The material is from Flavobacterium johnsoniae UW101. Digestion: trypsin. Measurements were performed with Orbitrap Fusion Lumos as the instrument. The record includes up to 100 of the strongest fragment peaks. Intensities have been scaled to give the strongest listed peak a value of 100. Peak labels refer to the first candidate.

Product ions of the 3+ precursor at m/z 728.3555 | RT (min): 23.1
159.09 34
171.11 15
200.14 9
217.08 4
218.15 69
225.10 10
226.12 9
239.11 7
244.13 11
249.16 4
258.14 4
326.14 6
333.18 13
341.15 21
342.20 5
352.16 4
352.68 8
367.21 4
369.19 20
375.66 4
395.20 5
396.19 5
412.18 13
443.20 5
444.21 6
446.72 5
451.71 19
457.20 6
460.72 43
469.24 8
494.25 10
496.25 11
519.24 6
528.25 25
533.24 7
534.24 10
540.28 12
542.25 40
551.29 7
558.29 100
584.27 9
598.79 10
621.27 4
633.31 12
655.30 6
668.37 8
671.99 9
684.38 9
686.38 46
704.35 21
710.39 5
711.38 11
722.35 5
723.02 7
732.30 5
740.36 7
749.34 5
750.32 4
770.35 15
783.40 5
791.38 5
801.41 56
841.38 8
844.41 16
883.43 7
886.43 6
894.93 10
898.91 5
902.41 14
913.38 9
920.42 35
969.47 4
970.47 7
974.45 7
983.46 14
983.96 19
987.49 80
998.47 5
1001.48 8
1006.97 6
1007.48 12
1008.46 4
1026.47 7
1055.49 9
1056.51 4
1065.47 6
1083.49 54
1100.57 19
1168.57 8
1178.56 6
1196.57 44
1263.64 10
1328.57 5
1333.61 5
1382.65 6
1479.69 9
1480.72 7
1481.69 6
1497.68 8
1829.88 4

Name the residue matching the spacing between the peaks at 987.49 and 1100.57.
The difference is 113.08, which corresponds to leucine or isoleucine (L/I), residue mass 113.08.

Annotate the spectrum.
imm(W): 159.09
b2: 171.11
y2-H2O: 200.14
int(SE): 217.08
y2: 218.15
int(SH): 225.10
int(PQ): 226.12
int(HT): 239.11
int(DK): 244.13
b3: 258.14
int(SHT): 326.14
y3: 333.18
int(PQD): 341.15
b7^2: 352.68
a4: 367.21
b4: 395.20
b8^2: 396.19
int(PQDA): 412.18
y4-NH3: 444.21
b9-H2O^2: 451.71
b9^2: 460.72
int(DKPQ): 469.24
y8^2: 494.25
b5: 496.25
b10-H2O^2: 533.24
y5-H2O: 540.28
b10^2: 542.25
y5: 558.29
b11^2: 598.79
b6: 633.31
y6-H2O: 668.37
y6: 686.38
b7: 704.35
parent-H2O^3: 722.35
y12^2: 740.36
b13^2: 749.34
y7-H2O: 783.40
b8: 791.38
y7: 801.41
y14^2: 844.41
y15^2: 894.93
b9-H2O: 902.41
b9: 920.42
y8-H2O: 969.47
b17-H2O^2: 974.45
b17^2: 983.46
b17^2 iso1: 983.96
y8: 987.49
y17-NH3^2: 998.47
y17^2: 1006.97
y17^2 iso1: 1007.48
a10: 1055.49
y18^2: 1056.51
b10-H2O: 1065.47
b10: 1083.49
y9: 1100.57
a11: 1168.57
b11-H2O: 1178.56
b11: 1196.57
y10: 1263.64
b12: 1382.65
b13: 1497.68

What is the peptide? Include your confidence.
{"AVSHTHASEYLWDKPQDAK": "99%"}

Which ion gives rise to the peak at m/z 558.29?
Assignment for m/z 558.29: y5, i.e. the last 5 residues (PQDAK), charge 1+.

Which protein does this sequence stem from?
Peptidase family M4, thermolysin (Fjoh_0886, A5FLJ5), residues 140 to 158.

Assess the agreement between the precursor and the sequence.
The theoretical m/z is 728.3554, which gives an error of +0.2 ppm.

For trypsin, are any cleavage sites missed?
Zero.